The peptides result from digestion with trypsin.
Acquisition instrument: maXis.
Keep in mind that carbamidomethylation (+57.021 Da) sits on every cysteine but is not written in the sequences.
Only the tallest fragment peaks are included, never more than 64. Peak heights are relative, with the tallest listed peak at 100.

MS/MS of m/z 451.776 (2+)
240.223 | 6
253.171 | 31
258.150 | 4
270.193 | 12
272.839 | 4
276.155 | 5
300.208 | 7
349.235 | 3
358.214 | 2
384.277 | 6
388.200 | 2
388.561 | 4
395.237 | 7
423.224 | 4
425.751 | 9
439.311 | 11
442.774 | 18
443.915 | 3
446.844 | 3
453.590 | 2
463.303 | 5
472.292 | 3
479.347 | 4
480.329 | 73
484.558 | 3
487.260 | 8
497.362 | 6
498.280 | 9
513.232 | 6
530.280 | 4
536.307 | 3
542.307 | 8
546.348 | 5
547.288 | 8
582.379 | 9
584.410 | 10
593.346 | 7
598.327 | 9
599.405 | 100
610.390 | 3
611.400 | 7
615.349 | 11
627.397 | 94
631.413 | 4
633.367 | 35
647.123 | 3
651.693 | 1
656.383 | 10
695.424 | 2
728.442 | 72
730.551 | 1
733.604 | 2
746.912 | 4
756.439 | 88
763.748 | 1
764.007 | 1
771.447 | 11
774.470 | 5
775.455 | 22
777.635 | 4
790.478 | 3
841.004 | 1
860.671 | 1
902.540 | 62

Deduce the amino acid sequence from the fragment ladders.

Precursor m/z = 451.776, charge = 2+, neutral mass = 901.537 Da.

y series from the C-terminal end, starting value H2O + H+ (19.018):
y2 276.155: +257.137 = maybe E + K, or R + T; order not shown
y3 423.224: +147.069 = F
y4 536.307: +113.083 = L/I
Step from the last y ion to MH+: 366.24 = an unread stretch

b ladder from the N-terminus, baseline proton = 1.007:
b2 270.193: +269.186 = maybe L/I + R; order not shown
b4 480.329: +210.136 = maybe L/I + P; order not shown
b5 627.397: +147.068 = F
b6 756.439: +129.042 = E
From the last b ion to the whole peptide (MH+ - H2O): 128.10 = K

b 270.193 plus y 536.307 differs from the neutral mass plus two protons by 97.05 = P

From these steps alone: <gap 269.186>PLFEK. L is written for L/I.

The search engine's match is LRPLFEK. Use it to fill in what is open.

269.186: LR, 269.185 by calculation
Its calculated mass is 901.539 Da, and the precursor gives 901.537.

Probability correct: 99%
Peak labels: 599.41 a5 | 627.40 b5 | 756.44 b6 | 480.33 b4 | 728.44 a6 | 902.54 precursor | 442.77 precursor-H2O++ | 270.19 b2 | 771.45 y6-H2O | 615.35 y5-H2O | 395.24 y6++ | 463.30 b4-NH3 | 276.16 y2 | 423.22 y3 | 536.31 y4 | 349.24 b3-H2O | 358.21 internal-PLF